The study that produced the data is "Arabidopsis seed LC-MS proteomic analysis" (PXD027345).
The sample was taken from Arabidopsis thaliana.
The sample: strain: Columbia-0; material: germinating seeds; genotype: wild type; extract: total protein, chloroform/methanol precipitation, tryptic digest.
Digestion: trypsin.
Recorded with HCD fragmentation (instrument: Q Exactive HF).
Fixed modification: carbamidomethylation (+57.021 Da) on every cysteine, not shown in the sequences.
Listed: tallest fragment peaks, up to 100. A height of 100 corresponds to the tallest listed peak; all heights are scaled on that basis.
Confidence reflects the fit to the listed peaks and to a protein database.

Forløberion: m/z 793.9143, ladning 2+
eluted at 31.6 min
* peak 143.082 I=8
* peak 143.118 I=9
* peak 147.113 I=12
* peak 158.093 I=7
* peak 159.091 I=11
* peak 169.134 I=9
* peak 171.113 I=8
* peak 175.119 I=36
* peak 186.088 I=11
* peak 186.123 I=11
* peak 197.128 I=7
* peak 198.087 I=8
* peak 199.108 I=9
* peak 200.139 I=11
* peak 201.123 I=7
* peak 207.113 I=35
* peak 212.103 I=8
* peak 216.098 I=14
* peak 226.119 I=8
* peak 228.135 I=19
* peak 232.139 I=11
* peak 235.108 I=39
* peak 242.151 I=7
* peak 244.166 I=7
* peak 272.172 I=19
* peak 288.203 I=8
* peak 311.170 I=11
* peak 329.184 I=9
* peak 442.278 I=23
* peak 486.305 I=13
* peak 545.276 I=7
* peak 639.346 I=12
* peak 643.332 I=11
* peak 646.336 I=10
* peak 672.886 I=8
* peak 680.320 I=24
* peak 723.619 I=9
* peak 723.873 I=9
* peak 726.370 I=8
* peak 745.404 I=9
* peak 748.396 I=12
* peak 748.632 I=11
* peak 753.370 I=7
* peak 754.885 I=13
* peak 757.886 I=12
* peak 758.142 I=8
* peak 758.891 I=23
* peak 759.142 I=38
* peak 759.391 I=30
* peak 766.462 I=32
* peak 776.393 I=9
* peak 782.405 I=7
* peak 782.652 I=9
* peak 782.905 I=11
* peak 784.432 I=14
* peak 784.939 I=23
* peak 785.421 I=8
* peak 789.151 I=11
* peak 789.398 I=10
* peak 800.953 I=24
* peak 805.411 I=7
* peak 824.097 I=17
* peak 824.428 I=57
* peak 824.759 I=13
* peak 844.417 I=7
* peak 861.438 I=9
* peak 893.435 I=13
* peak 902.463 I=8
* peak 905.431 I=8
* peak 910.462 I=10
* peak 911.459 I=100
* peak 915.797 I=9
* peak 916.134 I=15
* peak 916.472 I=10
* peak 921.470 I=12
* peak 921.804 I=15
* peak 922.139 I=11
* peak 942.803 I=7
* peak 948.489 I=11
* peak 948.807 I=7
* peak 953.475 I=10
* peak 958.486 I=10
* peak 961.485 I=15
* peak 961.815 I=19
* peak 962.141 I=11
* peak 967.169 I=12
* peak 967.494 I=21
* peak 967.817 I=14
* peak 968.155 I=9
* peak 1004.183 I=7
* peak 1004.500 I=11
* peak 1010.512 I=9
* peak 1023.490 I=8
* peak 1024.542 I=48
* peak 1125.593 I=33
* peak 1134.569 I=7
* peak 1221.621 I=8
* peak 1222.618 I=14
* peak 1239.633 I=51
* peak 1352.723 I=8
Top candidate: AYINTLSGQTSYLR
P(correct): 99%
Molecular formula: C70H111N19O23
Precursor mass error: +2.5 ppm
Backbone bonds with an ion: 9 of 13
Peptide ends: one end was not made by the enzyme
Order not shown by the fragments: A1-Y2, G8-Q9, T10-Y12
Assigned peaks: {"y8": 911.46, "y7": 824.43, "y11": 1239.63, "y9": 1024.54, "b2": 235.11, "y1": 175.12, "a2": 207.11, "y10": 1125.59, "y11-NH3": 1222.62, "y5": 639.35, "int INT-H2O": 311.17, "int INT": 329.18, "y12": 1352.72, "y11-H2O": 1221.62, "y2": 288.20, "b5-H2O": 545.28, "y1-NH3": 158.09}